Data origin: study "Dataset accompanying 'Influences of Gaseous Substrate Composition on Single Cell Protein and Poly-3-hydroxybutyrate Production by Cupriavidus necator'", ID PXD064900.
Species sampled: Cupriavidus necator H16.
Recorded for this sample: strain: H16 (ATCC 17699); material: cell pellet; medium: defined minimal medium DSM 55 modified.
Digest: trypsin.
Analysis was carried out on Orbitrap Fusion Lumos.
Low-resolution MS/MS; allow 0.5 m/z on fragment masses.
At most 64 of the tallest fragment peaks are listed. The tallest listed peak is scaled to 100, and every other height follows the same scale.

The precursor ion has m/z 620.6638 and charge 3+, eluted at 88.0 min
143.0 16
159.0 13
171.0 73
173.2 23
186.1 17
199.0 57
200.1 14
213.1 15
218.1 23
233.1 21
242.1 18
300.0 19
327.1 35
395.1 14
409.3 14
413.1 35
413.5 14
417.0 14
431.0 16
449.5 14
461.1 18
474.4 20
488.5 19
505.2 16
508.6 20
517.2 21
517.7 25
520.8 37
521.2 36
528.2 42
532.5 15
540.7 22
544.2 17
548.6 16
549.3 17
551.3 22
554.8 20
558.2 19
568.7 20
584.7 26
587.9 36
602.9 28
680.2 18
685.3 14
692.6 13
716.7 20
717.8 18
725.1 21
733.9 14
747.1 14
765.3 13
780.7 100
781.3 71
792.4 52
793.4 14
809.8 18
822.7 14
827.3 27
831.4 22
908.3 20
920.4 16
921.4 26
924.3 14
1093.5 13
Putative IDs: {"TPTPDAEDIKIQYGIAK": 0.99}
Modified residues: none
Matched intensity: 32%
Bonds covered: 7 of 16
Protein match: Cell division protein FtsA (ftsA, Q0K6M8)
Location: 248-264
Stretches of unproven order: T1-P2, P4-D8, I9-K10, I11-Q12, Y13-G14, A16-K17
Matched peaks: y2 +AK = 218.1, y5 +YGI = 551.3, y7 +IQ = 792.4, y9^2+ +IK = 517.7, y14^2+ = 780.7, y14^3+ = 520.8, y15^2+ +T = 831.4, b2 +TP = 199.0, b3 +T = 300.0, b8 = 827.3, b14^2+ = 765.3, a2 = 171.0, y7 isotope = 793.4